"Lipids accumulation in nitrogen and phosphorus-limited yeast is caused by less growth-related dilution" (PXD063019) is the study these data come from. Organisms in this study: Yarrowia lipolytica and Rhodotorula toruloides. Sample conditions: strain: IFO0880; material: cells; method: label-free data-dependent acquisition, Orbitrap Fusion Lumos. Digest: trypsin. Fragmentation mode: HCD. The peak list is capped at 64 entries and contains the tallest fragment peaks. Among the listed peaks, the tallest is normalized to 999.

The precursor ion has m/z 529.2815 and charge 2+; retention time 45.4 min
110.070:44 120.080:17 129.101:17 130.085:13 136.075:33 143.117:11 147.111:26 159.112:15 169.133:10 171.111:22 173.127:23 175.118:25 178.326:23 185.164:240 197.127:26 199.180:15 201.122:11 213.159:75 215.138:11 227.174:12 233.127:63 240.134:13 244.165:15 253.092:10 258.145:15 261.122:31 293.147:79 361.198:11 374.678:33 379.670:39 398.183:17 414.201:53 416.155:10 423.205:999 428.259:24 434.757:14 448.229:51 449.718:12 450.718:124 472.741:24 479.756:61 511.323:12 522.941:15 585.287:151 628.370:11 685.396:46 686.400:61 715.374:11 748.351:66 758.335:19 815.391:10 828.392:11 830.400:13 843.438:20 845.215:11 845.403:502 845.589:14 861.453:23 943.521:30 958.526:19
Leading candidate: LVPYHSWR (confident, 99%)
Mods: none | Error: -1.9 ppm | Bonds covered: 7 of 7 | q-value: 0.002 | Neutral mass: 1056.548 Da | Cleavage: one end was not made by the enzyme | Order not shown by the fragments: none
Annotated peaks:
110.070 44 Imm-H
120.080 17 none
129.101 17 none
130.085 13 none
136.075 33 Imm-Y
143.117 11 none
147.111 26 none
159.112 15 none
169.133 10 internal-VP-CO
171.111 22 none
173.127 23 none
175.118 25 y1
178.326 23 none
185.164 240 a2
197.127 26 internal-VP
199.180 15 none
201.122 11 none
213.159 75 b2
215.138 11 none
227.174 12 none
233.127 63 internal-PY-CO
240.134 13 none
244.165 15 none
253.092 10 none
258.145 15 none
261.122 31 internal-PY
293.147 79 y4++
361.198 11 y2
374.678 33 y5++
379.670 39 none
398.183 17 internal-PYH
414.201 53 y6-H2O++
416.155 10 none
423.205 999 y6++
428.259 24 none
434.757 14 none
448.229 51 y3
449.718 12 none
450.718 124 none
472.741 24 y7++
479.756 61 none
511.323 12 none
522.941 15 none
585.287 151 y4
628.370 11 none
685.396 46 none
686.400 61 none
715.374 11 none
748.351 66 y5
758.335 19 none
815.391 10 none
828.392 11 none
830.400 13 none
843.438 20 none
845.215 11 none
845.403 502 y6
845.589 14 none
861.453 23 none
943.521 30 none
958.526 19 none